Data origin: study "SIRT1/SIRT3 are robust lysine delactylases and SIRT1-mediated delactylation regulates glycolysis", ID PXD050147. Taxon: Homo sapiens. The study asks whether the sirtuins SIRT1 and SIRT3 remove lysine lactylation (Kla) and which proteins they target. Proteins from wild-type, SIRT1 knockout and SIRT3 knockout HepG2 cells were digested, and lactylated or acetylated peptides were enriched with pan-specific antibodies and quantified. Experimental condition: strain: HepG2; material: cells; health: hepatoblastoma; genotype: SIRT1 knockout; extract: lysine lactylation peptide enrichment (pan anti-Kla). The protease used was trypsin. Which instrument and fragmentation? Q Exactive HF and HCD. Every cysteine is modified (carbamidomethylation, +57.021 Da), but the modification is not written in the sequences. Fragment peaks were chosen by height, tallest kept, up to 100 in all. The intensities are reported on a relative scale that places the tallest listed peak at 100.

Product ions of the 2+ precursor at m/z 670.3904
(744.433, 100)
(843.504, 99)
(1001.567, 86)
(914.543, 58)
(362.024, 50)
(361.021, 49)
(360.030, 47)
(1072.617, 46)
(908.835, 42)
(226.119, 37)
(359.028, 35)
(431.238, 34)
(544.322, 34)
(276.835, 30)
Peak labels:
internal GPA 226.12
y4 431.24
y5 544.32
y6 744.43
y7 843.50
y8 914.54
y9 1001.57
y10 1072.62
Proposed peptides:
#1 LGPASAVK(lac)LAANR (90%)
Mods: lactylation on K8 | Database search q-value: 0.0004 | Source protein: Lysine-specific demethylase 2B (KDM2B, Q8NHM5) | Measured neutral mass: 1338.766 Da | Residues whose order the peaks leave open: L1-P3, A10-R13